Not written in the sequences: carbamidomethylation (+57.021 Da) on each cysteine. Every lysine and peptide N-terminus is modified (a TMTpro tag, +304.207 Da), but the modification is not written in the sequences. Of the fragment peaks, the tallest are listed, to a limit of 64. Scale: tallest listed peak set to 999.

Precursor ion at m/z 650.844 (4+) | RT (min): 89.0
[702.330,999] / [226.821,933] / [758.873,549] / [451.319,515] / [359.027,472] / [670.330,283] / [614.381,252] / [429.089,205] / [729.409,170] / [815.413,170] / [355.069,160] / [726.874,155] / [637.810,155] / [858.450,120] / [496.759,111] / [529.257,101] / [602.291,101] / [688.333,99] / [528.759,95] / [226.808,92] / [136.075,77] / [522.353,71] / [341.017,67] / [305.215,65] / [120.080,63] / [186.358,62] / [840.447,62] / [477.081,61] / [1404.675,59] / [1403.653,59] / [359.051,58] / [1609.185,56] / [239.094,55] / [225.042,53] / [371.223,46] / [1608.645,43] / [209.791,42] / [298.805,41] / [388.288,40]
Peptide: RGFEM[+15.9949]DFAELLLEDYK
Chance of being right: 99%
Formula: C106[13C]14H184N22[15N]4O35S | Bond coverage: 10 of 15 | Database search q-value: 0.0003 | Precursor neutral mass: 2599.347 Da | Stretches of unproven order: R1-D6
Fragment ions: 120.08 (immonium F); 136.08 (immonium Y); 305.22 (cleaved tag); 451.32 (y1); 528.76 (b6^2); 529.26 (b6^2 isotope); 602.29 (b7^2); 614.38 (y2); 637.81 (b8^2); 702.33 (b9^2); 729.41 (y3); 758.87 (b10^2); 815.41 (b11^2); 840.45 (y4-H2O); 858.45 (y4); 1403.65 (b9)

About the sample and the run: Peptides were produced with trypsin as the protease. What were the spectra measured on? Orbitrap Fusion Lumos.